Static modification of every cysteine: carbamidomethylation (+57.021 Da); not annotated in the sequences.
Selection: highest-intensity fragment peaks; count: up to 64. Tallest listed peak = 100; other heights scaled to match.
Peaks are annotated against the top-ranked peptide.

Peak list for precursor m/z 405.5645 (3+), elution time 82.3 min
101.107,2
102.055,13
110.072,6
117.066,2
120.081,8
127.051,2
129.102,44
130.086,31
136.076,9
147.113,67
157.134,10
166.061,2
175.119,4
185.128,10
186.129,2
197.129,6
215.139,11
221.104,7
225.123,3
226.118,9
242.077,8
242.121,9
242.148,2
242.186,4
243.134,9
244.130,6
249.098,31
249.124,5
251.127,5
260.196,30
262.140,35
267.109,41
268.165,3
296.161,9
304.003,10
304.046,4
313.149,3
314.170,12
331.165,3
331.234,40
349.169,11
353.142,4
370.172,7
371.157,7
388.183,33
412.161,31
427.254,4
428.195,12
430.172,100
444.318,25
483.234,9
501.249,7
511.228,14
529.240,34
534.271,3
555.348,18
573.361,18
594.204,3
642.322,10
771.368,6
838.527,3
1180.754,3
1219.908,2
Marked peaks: 147.113 = y1 +K; 260.196 = y2 +L; 331.234 = y3 +A; 444.318 = y4 +I; 573.361 = y5 +E; 267.109 = b2 +EH; 430.172 = b3 +Y; 529.240 = b4 +V; 642.322 = b5 +I; 771.368 = b6 +E; 129.102 = y1-H2O; 130.086 = y1-NH3; 242.186 = y2-H2O; 555.348 = y5-H2O; 249.098 = b2-H2O; 412.161 = b3-H2O; 511.228 = b4-H2O; 102.055 = a1; 501.249 = a4; 157.134 = int(IA-CO); 185.128 = int(IA); 215.139 = int(IE-CO); 225.123 = int(IE-H2O); 243.134 = int(IE); 296.161 = int(EIA-H2O); 314.170 = int(EIA); 427.254 = int(IEIA); 101.107 = imm. K; 110.072 = imm. H; 136.076 = imm. Y; 186.129 = int(IA)+i
Proposed sequence: EHYVIEIALK (very strong)
Calculated mass: 1213.6707 Da
Mass error: +0.8 ppm
Protein match: Uncharacterized protein (HCBAA847_0965, A0AAI8QGZ6)

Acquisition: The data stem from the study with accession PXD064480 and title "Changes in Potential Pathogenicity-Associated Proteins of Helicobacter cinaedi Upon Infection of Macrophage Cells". organism=Helicobacter cinaedi CCUG 18818 = ATCC BAA-847. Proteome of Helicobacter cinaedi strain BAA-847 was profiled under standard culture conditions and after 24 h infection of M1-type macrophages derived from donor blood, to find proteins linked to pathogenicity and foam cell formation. Recorded for this sample: strain: ATCC BAA-847. The enzyme used for digestion was trypsin. Acquisition was done on Q Exactive HF.